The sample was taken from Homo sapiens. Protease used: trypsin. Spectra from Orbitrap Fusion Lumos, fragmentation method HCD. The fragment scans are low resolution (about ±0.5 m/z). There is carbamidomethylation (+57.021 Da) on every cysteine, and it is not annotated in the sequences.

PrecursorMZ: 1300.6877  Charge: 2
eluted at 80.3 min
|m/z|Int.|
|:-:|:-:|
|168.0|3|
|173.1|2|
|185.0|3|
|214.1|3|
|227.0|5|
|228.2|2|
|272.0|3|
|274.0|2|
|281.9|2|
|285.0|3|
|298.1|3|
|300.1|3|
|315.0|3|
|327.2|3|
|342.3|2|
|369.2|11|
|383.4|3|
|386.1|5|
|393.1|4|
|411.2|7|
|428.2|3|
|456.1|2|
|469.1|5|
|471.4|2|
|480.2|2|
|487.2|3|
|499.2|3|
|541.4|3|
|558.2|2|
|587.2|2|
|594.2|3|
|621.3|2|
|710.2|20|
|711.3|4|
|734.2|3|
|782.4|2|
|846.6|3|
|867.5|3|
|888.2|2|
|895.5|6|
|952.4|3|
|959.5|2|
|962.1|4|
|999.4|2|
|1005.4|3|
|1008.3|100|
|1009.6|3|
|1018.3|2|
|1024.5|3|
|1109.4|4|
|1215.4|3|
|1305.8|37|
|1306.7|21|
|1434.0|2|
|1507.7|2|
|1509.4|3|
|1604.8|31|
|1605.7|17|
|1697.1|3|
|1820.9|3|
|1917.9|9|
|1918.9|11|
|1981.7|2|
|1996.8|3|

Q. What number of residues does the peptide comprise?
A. Its length is 25 residues.

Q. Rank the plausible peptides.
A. TAVNISPPSEPSDPVTILAENVPPR - almost certain, 99%

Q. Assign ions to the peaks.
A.
mz,ion
173.1,b2
369.2,y3
386.1,b4
471.4,a5
499.2,b5
558.2,a6
782.4,y7
895.5,y8
959.5,y18++
1008.3,y19++ or y9
1109.4,y10
1305.8,y12
1306.7,y12 isotope
1507.7,y14
1604.8,y15
1605.7,y15 isotope
1820.9,y17
1917.9,y18
1918.9,y18 isotope

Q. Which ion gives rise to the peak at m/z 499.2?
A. The annotation at m/z 499.2 is b5, which stands for the first 5 residues (TAVNI), charge 1+.